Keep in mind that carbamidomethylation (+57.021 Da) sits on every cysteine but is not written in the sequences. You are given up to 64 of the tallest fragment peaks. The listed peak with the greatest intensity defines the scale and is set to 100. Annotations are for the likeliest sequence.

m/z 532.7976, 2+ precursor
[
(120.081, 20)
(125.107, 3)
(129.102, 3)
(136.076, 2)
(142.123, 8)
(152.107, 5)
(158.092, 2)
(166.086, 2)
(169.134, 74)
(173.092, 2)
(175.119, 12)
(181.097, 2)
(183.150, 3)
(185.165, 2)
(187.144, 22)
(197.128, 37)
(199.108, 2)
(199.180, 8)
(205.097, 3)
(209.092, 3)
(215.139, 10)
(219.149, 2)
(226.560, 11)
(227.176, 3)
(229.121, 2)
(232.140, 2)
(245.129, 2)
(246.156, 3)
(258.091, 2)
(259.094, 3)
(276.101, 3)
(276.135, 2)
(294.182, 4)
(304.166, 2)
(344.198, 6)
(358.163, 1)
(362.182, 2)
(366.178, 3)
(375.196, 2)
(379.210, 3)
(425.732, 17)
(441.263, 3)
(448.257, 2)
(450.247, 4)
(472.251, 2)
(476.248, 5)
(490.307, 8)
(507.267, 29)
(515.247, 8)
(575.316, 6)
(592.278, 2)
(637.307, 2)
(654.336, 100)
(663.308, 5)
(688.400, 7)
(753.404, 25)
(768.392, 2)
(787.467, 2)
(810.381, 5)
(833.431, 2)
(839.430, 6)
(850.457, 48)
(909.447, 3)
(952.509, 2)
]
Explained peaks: 175.119 is y1+ | 232.140 is y2+ | 379.210 is y3+ | 450.247 is y4+ | 507.267 is y5+ | 654.336 is y6+ | 753.404 is y7+ | 850.457 is y8+ | 425.732 is y8++ | 215.139 is b2+ | 158.092 is y1-NH3+ | 362.182 is y3-NH3+ | 637.307 is y6-NH3+ | 833.431 is y8-NH3+ | 197.128 is b2-H2O+ | 294.182 is b3-H2O+ | 187.144 is a2+ | 181.097 is int. TP-H2O | 199.108 is int. TP | 205.097 is int. FG | 276.135 is int. FGA | 304.166 is int. VFG | 344.198 is int. PVF | 120.081 is imm. F
Sequence: LTPVFGAFGR
Assignment confidence: confident
Error: -0.8 ppm
Explained intensity: 62%
Bonds covered: 8 of 9
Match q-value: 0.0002
Protein match: Glycosyltransferase (Ferpe_0109, H9U9S8)
Probable co-eluting peptide: HIDPEAFVIVTEAR/3 at m/z 532.95, with 246.156 is y2+ | 366.178 is b3+ | 375.196 is y3+ | 476.248 is y4+ | 575.316 is y5+ | 663.308 is b6+ | 688.400 is y6+ | 787.467 is y7+ | 810.381 is b7+ | 909.447 is b8+

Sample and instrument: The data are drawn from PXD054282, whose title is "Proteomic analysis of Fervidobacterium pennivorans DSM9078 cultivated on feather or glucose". Sample: Fervidobacterium pennivorans DSM 9078. Recorded for this sample: strain: DSM 9078; genome: CP003260. Cleaved with trypsin. These spectra were measured on Orbitrap Exploris 480.